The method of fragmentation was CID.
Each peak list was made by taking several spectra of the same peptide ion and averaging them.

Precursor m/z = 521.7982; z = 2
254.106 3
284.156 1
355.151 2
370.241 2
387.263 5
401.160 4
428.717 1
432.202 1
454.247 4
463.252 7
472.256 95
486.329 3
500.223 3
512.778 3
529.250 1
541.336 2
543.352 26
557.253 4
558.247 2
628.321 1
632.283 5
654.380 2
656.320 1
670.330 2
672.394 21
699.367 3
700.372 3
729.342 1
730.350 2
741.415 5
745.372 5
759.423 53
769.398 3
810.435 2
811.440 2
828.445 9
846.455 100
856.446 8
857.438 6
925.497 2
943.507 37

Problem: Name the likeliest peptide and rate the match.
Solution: VPSSEGVLVR
Assignment confidence: 0.99

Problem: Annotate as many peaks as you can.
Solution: 284.156 b3 | 370.241 y3-NH3 | 387.263 y3 | 401.160 int. PSSE | 463.252 y9-H2O 2+ | 472.256 y9 2+ | 486.329 y4 | 500.223 b5 | 512.778 parent-H2O 2+ | 529.250 a6 | 543.352 y5 | 557.253 b6 | 558.247 b6 isotope | 628.321 a7 | 654.380 y6-H2O | 656.320 b7 | 672.394 y6 | 741.415 y7-H2O | 759.423 y7 | 769.398 b8 | 828.445 y8-H2O | 846.455 y8 | 925.497 y9-H2O | 943.507 y9

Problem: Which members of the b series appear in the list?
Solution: b3, b5, b6, b7 and b8.

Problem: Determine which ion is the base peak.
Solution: m/z: 846.455 | Ion: y8 | Description: the last 8 residues (SSEGVLVR), charge 1+